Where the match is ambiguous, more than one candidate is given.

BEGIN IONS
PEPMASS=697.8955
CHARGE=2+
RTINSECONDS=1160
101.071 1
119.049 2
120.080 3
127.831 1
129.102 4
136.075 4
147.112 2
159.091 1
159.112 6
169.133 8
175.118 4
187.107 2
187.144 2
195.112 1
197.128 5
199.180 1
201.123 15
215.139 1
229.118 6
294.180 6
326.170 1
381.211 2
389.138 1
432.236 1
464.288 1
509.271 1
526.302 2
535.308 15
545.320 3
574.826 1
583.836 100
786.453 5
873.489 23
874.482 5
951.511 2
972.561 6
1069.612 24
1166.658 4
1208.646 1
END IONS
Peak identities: y(1) +R at 175.12; y(3) +WA at 432.24; y(4) +I at 545.32; y(7) +GAI at 786.45; y(8) +S at 873.49; y(9) +V at 972.56; y(10) +P at 1069.61; y(10) 2+ at 535.31; y(11) +P at 1166.66; y(11) 2+ at 583.84; b(2) +DL at 229.12; b(3) +P at 326.17; y(10)-H2O 2+ at 526.30; y(11)-H2O 2+ at 574.83; a(2) at 201.12; internal VS-CO at 159.11; internal PV-CO at 169.13; internal VS at 187.11; internal PP at 195.11; internal PV at 197.13; internal PPV at 294.18; internal PPVS at 381.21; internal PPVSGA at 509.27; imm. W at 159.09
Putative peptide: DLPPVSGAIIWAR, very strong, 99%
Mods: none; Chemical formula: C65H103N17O17; Monoisotopic mass: 1393.7718 Da; Precursor mass error: +3.3 ppm; Intensity explained: 88%; Backbone bonds with an ion: 8 of 12; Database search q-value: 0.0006; Protein match: Dynein heavy chain, cytoplasmic (dhcA, P34036); Protein positions: 681-693; Order not fixed by the main ion series: D1-L2, G7-I9, W11-A12

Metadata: Organisms in this study: Dictyostelium discoideum and Salmonella enterica subsp. enterica serovar Typhimurium str. 14028S. Sample details: fraction: gel slice 2. The digestion used trypsin. Fragmentation was carried out by HCD, with Q Exactive as the instrument.